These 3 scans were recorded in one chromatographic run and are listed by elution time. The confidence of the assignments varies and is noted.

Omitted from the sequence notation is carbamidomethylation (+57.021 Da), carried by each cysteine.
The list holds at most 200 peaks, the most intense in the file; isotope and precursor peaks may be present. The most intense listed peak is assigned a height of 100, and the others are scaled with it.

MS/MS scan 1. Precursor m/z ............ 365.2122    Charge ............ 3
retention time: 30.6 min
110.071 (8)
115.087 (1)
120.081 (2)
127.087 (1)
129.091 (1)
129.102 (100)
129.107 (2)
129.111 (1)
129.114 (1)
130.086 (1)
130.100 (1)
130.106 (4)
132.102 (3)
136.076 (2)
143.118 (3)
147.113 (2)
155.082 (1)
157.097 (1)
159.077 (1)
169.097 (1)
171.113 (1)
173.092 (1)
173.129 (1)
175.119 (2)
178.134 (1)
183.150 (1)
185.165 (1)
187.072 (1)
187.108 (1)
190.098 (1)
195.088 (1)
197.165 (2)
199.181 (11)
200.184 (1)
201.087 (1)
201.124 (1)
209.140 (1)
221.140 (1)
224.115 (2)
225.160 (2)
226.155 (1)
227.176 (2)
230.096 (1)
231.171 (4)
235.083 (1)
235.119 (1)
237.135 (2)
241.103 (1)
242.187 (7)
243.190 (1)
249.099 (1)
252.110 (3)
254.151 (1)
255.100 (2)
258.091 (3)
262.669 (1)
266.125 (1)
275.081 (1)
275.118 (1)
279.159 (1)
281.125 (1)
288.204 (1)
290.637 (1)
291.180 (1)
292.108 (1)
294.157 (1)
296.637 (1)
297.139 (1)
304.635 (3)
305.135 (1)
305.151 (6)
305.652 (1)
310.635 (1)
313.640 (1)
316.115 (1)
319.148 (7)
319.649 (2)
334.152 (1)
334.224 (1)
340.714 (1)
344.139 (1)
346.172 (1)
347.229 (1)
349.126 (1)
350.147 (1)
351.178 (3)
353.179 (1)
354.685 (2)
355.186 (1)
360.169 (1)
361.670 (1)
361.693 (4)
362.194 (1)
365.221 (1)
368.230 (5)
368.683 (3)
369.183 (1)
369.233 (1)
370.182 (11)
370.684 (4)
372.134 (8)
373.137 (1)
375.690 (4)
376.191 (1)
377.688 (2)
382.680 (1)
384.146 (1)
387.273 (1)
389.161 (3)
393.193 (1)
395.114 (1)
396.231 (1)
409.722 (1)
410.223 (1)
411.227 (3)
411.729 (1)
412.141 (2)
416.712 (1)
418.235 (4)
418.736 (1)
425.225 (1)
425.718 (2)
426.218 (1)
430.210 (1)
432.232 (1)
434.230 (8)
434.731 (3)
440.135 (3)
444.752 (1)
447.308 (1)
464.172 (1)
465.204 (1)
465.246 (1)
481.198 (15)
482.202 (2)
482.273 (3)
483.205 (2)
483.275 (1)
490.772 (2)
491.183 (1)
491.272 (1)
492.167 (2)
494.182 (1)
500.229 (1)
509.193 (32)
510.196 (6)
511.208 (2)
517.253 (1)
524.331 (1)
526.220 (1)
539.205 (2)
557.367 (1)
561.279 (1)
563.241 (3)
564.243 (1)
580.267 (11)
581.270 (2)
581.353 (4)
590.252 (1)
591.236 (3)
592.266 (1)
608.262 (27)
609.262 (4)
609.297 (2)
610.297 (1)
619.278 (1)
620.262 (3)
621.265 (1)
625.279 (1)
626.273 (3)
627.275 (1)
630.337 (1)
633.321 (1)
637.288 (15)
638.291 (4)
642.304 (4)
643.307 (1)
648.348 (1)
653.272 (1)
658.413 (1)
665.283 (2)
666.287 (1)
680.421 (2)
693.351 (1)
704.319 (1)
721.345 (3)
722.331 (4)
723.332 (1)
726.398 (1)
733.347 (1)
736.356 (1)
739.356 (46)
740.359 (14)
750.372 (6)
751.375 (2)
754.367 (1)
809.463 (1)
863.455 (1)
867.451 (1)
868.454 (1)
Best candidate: none found
Observed mass: 1092.615 Da

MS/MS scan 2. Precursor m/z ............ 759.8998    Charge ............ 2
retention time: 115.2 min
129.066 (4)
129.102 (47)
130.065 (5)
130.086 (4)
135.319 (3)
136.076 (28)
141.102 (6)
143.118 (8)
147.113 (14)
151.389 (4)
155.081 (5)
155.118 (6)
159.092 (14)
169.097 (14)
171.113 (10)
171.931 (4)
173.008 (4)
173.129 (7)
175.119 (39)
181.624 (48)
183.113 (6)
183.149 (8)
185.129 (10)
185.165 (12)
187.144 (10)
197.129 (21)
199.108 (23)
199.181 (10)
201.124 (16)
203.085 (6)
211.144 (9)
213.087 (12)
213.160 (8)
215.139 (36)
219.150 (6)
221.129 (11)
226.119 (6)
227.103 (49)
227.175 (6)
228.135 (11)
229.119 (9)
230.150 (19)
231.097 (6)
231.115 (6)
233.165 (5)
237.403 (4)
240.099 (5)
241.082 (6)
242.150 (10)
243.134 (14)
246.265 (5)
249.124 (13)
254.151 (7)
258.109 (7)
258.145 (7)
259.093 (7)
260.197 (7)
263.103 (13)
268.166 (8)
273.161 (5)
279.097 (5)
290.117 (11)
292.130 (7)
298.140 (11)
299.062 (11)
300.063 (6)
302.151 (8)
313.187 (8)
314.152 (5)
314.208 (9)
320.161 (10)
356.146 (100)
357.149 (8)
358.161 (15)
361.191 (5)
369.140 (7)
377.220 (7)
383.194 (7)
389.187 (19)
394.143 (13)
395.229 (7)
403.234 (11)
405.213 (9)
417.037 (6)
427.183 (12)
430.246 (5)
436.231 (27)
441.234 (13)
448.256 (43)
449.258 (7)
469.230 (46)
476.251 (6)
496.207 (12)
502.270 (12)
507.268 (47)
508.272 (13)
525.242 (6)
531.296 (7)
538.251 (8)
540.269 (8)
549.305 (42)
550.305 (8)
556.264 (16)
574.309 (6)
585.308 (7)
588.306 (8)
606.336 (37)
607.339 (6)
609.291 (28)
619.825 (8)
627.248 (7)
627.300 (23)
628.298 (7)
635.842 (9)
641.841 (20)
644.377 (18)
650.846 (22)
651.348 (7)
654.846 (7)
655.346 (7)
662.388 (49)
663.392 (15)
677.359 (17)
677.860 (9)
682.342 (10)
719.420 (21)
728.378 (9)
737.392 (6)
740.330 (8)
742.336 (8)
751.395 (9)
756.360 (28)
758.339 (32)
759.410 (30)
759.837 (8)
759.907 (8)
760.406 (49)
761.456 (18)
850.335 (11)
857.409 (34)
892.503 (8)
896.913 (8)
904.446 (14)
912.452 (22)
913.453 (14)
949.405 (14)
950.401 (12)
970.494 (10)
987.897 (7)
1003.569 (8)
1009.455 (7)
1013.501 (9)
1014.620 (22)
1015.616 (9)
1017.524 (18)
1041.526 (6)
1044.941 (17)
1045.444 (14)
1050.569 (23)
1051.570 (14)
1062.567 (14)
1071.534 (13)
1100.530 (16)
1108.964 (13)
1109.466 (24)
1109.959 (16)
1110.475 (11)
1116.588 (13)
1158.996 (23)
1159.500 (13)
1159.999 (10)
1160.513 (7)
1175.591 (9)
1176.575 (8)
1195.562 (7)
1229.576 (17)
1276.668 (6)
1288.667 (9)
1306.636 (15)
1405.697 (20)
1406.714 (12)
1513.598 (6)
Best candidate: none found
Observed mass: 1517.785 Da

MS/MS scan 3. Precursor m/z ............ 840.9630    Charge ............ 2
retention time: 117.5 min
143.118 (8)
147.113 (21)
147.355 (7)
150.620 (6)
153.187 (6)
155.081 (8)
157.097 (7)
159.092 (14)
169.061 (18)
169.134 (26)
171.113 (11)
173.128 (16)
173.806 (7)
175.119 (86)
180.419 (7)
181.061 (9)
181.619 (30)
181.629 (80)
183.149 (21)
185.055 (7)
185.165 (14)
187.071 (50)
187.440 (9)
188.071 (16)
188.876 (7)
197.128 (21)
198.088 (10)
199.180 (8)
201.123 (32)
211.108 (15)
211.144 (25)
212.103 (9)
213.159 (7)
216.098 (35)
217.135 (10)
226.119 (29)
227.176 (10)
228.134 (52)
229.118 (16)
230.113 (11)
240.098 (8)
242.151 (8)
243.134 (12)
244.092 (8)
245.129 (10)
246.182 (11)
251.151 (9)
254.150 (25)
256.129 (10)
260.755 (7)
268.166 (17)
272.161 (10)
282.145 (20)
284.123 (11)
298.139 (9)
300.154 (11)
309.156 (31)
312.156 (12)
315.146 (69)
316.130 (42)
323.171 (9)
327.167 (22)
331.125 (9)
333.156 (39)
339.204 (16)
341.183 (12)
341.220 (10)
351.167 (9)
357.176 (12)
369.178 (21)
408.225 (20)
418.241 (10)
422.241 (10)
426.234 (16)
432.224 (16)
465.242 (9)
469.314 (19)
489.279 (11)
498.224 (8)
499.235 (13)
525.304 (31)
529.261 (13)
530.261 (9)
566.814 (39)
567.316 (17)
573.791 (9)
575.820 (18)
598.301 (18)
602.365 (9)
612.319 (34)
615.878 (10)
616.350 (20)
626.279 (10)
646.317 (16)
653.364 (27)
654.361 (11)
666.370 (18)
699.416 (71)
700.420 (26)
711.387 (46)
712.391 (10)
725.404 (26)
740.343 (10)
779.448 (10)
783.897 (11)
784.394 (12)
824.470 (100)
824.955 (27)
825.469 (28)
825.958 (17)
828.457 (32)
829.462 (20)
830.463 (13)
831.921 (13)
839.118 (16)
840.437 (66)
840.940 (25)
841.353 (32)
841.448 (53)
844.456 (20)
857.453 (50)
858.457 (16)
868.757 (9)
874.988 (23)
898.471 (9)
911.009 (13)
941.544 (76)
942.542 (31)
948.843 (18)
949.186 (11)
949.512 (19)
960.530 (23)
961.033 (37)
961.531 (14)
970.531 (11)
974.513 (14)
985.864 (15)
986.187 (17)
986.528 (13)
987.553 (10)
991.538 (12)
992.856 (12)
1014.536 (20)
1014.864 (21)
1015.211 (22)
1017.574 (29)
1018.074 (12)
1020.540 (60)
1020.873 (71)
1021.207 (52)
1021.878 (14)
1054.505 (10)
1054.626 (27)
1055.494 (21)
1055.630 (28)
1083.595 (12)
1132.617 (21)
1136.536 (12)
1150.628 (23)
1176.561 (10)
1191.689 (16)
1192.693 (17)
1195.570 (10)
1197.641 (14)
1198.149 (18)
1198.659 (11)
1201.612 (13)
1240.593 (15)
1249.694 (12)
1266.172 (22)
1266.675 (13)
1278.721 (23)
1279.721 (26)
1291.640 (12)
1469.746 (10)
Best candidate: not identified
Observed mass: 1679.911 Da
Part of the spectrum fits: EGISQEALHTQMLTAVQEISHLIEPLATAAR, 4+, precursor 840.19. Ions: 175.119 y1, 187.071 b2, 300.154 b3, 418.241 y4, 489.279 y5, 602.365 y6, 699.416 y7, 828.457 y8, 941.544 y9, 1054.626 y10, 1191.689 y11, 1278.721 y12

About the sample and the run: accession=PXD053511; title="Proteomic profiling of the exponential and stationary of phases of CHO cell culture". Sampled organism(s): Cricetulus griseus. Cells treated briefly with cycloheximide, pelleted, RIPA lysis with sonication, semi-automated SP3 tryptic digestion; nano-LC C18 (50 cm PepMap) 140 min gradient, Orbitrap Eclipse positive-mode DDA with HCD, Orbitrap MS2. Conditions of this sample: strain: CHO-K1GS (non-antibody producing); material: cell pellet; medium: CD FortiCHO with 4 mM L-glutamine; treatment: cycloheximide before harvest; dose: 100 µg/ml for 5 min; time: 96 h (exponential phase). The peptides come from proteins digested with trypsin. Tandem mass spectra were obtained on Orbitrap Eclipse by means of HCD fragmentation.